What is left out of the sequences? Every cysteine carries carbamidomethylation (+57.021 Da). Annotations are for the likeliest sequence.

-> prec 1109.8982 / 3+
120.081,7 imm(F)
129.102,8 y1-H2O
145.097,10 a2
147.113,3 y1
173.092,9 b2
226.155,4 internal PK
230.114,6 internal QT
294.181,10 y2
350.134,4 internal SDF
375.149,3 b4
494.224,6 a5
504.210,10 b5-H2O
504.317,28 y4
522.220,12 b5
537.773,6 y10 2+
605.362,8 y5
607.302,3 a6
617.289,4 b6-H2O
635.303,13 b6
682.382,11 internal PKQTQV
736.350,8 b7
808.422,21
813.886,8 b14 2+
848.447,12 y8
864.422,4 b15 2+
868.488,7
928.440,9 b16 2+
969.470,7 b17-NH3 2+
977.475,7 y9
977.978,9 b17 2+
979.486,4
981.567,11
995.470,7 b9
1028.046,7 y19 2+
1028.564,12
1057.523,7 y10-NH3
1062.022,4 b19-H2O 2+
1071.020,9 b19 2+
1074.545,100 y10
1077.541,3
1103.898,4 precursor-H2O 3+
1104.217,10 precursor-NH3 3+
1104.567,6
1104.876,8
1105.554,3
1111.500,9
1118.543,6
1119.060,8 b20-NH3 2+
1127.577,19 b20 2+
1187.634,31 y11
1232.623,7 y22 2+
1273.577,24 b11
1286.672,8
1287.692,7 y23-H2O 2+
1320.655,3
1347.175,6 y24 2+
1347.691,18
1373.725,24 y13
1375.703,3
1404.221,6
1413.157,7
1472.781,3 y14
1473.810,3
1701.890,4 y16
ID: TASDFITKMDYPKQTQVSVLPEGGETPLFK, 0.99
Mods: none
Molecular formula: C150H235N35O48S
Precursor mass error: -0.5 ppm
Matched intensity: 79%
Cleavages seen: 20 of 29
From protein: Gelsolin (GSN, P06396)
Neutral mass: 3326.673 Da
Residues whose order the peaks leave open: T1-A2, S3-D4, D10-Y11, P12-Q14, S18-V19, G23-E25, P27-L28

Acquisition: This one is from Homo sapiens. Sample conditions: material: UPS1 protein standard spike-in; dose: 600 fmol UPS1; method: Q Exactive shotgun LC-MS/MS. The peptides result from digestion with trypsin. The experiment used HCD for fragmentation.